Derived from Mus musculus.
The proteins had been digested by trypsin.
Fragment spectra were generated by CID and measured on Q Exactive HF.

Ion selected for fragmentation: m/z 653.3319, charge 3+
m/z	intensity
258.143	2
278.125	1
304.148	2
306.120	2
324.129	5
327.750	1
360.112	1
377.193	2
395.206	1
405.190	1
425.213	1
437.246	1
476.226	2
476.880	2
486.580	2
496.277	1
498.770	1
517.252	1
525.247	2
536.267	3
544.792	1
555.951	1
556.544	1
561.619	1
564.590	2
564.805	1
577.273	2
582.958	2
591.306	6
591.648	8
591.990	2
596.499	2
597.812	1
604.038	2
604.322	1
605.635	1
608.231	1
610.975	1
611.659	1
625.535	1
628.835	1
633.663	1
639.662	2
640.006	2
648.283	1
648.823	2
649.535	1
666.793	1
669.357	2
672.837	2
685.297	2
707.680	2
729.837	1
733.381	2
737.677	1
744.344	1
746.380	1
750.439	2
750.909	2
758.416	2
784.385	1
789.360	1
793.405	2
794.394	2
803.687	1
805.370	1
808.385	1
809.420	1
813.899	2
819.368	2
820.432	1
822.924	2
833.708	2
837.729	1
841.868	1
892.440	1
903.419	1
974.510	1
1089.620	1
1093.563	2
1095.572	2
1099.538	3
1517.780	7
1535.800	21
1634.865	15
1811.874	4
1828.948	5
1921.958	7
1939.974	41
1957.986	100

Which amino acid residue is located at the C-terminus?
Lysine, written K.

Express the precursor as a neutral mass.
Result 1956.974 Da; calc: (m/z − 1.00728) × 3.

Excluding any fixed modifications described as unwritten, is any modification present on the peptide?
Negative.

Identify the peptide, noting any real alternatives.
EGHVAQSRPHITQSGPEK
Est. probability: 99%
Other contenders: -

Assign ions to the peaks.
258.14 (y_2-H2O), 306.12 (b_3-H2O), 324.13 (b_3), 405.19 (b_4-H2O), 476.23 (b_5-H2O), 517.25 (y_5), 597.81 (b_11-H2O²⁺), 648.82 (b_12-NH3²⁺), 746.38 (y_7), 784.39 (b_15-H2O²⁺), 793.41 (b_15²⁺), 809.42 (y_15-NH3²⁺), 1093.56 (y_10), 1099.54 (b_10), 1517.78 (y_14-H2O), 1535.80 (y_14), 1634.87 (y_15), 1811.87 (b_17), 1828.95 (y_17), 1957.99 (parent)

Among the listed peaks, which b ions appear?
b3, b10, b15 and b17.

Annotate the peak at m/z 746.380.
m/z 746.380 corresponds to y_7, i.e. the last 7 residues (TQSGPEK), charge 1+.